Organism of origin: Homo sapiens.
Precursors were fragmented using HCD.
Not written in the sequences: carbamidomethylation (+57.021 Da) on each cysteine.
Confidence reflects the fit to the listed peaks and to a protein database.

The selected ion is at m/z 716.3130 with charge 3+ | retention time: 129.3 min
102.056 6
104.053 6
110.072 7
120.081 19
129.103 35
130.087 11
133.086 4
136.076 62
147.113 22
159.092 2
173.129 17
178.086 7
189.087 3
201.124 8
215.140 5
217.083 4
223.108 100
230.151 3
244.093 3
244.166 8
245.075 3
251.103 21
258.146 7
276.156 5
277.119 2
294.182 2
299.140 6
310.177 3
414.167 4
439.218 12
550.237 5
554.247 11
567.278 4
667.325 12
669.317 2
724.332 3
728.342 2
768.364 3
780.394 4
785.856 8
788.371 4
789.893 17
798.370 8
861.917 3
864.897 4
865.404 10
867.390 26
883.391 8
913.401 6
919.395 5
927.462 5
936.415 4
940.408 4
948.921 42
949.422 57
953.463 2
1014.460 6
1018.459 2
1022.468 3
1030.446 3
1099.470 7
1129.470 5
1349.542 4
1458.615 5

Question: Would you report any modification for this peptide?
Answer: No.

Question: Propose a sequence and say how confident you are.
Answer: SYYYDRAVDTDMIDYEK
Certainty: secure

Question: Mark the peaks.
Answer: Imm-E (102.056), Imm-M (104.053), y1-H2O (129.103), y1-NH3 (130.087), Imm-Y (136.076), y1 (147.113), DT-CO internal (189.087), DT internal (217.083), a2 (223.108), b2 (251.103), y2-H2O (258.146), y2 (276.156), b3 (414.167), y3 (439.218), y4 (554.247), y5 (667.325), y12^2+ (728.342), y13^2+ (785.856), y6 (798.370), y14^2+ (867.390), y7 (913.401), b7 (919.395), y15-NH3^2+ (940.408), y15^2+ (948.921), y15^2+ isotope (949.422), b8 (1018.459), y16^2+ (1030.446), y9 (1129.470)

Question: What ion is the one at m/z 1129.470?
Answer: m/z 1129.470: y9, the last 9 residues (DTDMIDYEK), charge 1+.